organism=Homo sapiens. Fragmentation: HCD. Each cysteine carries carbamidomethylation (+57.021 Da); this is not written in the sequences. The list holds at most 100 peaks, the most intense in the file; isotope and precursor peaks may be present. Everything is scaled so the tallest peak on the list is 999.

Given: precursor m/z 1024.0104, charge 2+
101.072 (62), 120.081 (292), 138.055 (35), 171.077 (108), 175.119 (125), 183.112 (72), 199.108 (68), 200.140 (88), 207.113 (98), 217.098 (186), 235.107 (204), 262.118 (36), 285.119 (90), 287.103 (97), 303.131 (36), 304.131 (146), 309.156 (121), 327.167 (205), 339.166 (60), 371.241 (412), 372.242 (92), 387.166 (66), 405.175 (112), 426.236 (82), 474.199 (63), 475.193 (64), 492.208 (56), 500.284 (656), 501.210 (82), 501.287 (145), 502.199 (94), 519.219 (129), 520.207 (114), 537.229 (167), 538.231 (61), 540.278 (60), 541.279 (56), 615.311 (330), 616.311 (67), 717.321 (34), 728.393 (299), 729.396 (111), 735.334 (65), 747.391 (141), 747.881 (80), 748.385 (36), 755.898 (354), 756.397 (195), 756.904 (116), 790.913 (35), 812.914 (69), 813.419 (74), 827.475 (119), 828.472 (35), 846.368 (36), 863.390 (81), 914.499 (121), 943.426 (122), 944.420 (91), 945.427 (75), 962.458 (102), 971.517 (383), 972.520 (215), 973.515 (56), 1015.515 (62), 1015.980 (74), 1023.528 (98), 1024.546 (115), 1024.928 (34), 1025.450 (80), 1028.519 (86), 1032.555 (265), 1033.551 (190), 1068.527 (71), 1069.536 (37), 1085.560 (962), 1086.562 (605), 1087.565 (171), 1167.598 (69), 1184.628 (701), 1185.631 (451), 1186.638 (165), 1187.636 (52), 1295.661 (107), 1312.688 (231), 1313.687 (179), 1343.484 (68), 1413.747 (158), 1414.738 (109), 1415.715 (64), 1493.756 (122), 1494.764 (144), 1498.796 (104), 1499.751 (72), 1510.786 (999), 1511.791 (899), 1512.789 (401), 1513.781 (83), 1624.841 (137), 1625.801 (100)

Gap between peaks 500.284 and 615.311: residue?
A residue mass of 115.027, that of aspartate (D), matches the observed gap of 115.027.

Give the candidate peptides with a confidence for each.
FSSTNPTQVNGSVIDEPVR, 0.99

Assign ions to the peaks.
1510.79 is y14 | 1085.56 is y10 | 1511.79 is y14 isotope | 1184.63 is y11 | 500.28 is y4 | 1086.56 is y10 isotope | 1185.63 is y11 isotope | 371.24 is y3 | 1512.79 is y14 2nd isotope | 971.52 is y9 | 755.90 is y14++ | 615.31 is y5 | 728.39 is y6 | 120.08 is imm F | 1312.69 is y12 | 972.52 is y9 isotope | 327.17 is internal PTQ | 235.11 is b2 | 756.40 is y14++ isotope | 217.10 is b2-H2O | 1313.69 is y12 isotope | 1087.57 is y10 2nd isotope | 537.23 is b5 | 1186.64 is y11 2nd isotope | 1413.75 is y13 | 304.13 is b3-H2O | 501.29 is y4 isotope | 1494.76 is y14-NH3 isotope | 747.39 is y14-NH3++ | 1624.84 is y15 | 519.22 is b5-H2O | 175.12 is y1 | 1493.76 is y14-NH3 | 914.50 is y8 | 309.16 is internal PTQ-H2O | 756.90 is y14++ 2nd isotope | 520.21 is b5-NH3 | 405.18 is b4-H2O | 729.40 is y6 isotope | 1295.66 is y12-NH3 | 962.46 is b9 | 207.11 is a2 | 372.24 is y3 isotope | 285.12 is internal STN-H2O | 1513.78 is y14 3rd isotope | 426.24 is internal PTQV | 863.39 is b8 | 813.42 is y15++ isotope | 1068.53 is y10-NH3 | 812.91 is y15++ | 1167.60 is y11-NH3 | 199.11 is internal PT | 616.31 is y5 isotope | 735.33 is b7 | 101.07 is imm Q | 538.23 is b5 isotope | 540.28 is internal PTQVN | 973.52 is y9 2nd isotope | 1187.64 is y11 3rd isotope | 1069.54 is y10-NH3 isotope | 303.13 is internal STN | 846.37 is b8-NH3 | 717.32 is b7-H2O

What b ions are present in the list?
b2, b5, b7, b8 and b9.

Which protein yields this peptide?
Proliferation marker protein Ki-67 (MKI67, P46013), residues 63 to 81.

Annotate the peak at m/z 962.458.
m/z 962.458 represents b9, namely the first 9 residues (FSSTNPTQV), charge 1+.